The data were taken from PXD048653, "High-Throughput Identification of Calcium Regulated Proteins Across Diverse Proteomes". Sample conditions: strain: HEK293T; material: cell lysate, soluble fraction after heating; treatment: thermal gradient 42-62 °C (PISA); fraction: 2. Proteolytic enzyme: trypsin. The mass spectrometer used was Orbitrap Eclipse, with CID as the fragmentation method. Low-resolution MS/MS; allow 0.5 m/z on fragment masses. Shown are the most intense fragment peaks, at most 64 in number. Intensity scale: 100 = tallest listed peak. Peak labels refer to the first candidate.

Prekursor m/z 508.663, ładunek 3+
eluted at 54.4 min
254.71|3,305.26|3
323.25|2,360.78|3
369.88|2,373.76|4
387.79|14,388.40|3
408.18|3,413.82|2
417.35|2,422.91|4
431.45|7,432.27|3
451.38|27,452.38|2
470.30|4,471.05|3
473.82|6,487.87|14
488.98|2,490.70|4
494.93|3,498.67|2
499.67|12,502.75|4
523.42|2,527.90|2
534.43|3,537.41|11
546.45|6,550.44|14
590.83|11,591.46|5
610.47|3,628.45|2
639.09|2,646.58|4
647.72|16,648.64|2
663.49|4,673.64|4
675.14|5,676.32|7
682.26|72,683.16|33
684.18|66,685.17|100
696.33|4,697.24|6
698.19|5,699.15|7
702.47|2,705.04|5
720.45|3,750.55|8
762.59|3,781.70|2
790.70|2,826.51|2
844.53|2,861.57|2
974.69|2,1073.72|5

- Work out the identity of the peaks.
  451.38 y1, 550.44 y2, 663.49 y3, 750.55 y4, 387.79 b4 2+, 861.57 b5, 1073.72 b7, 537.41 b7 2+, 487.87 b6 2+ or y6-H2O 2+, 452.38 y1 13C

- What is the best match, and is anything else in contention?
  [TMTpro]-RAIESLVK[TMTpro]
Reliability: 99%
Close rivals: none

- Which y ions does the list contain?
  y1, y2, y3 and y4.

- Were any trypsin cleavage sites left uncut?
  Yes, 1: after R1.